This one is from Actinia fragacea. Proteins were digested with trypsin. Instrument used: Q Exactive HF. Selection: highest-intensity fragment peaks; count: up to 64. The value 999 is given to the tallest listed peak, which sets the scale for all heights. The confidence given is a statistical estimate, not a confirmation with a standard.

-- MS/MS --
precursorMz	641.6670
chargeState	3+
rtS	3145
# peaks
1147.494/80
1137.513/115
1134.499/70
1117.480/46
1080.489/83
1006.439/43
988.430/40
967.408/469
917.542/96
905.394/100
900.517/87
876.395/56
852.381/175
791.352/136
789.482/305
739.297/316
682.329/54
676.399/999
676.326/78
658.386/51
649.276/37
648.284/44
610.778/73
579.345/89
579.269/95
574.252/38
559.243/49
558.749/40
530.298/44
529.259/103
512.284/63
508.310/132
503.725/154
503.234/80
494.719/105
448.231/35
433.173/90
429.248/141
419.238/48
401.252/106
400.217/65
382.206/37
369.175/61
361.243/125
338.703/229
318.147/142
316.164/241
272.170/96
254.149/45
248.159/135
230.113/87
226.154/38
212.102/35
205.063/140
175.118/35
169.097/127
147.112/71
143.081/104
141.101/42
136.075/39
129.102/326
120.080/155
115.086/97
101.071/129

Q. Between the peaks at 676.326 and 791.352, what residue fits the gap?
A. Measured gap 115.026 versus residue mass 115.027: a match to aspartate (D).

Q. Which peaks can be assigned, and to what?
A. 147.112 -> y1, 248.159 -> y2, 361.243 -> y3, 508.310 -> y4, 579.345 -> y5, 676.399 -> y6, 338.703 -> y6 2+, 789.482 -> y7, 917.542 -> y8, 143.081 -> b2, 400.217 -> b4, 529.259 -> b5, 676.326 -> b6, 791.352 -> b7, 905.394 -> b8, 1006.439 -> b9, 503.725 -> b9 2+, 1134.499 -> b10, 129.102 -> y1-H2O, 658.386 -> y6-H2O, 900.517 -> y8-NH3, 254.149 -> b3-NH3, 382.206 -> b4-H2O, 988.430 -> b9-H2O, 494.719 -> b9-H2O 2+, 1117.480 -> b10-NH3, 558.749 -> b10-H2O 2+, 559.243 -> b10-NH3 2+, 115.086 -> a2, 141.101 -> internal-PA-CO, 169.097 -> internal-PA, 212.102 -> internal-TQ-H2O, 230.113 -> internal-TQ, 316.164 -> internal-PAF, 429.248 -> internal-LPAF, 530.298 -> internal-PAFLT, 101.071 -> Q immonium, 120.080 -> F immonium

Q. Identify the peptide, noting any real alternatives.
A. AAKEEFDNTQLPAFLTK, probability 0.99

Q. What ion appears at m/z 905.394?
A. m/z: 905.394 | Ion: b8 | Description: the first 8 residues (AAKEEFDN), charge 1+

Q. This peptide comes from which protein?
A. Uncharacterized protein LOC116290139 (LOC116290139, A0A6P8H980, Actinia tenebrosa), residues 344 to 360.

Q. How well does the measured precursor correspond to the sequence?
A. Referenced to the computed m/z of 641.6668, the error is +0.3 ppm.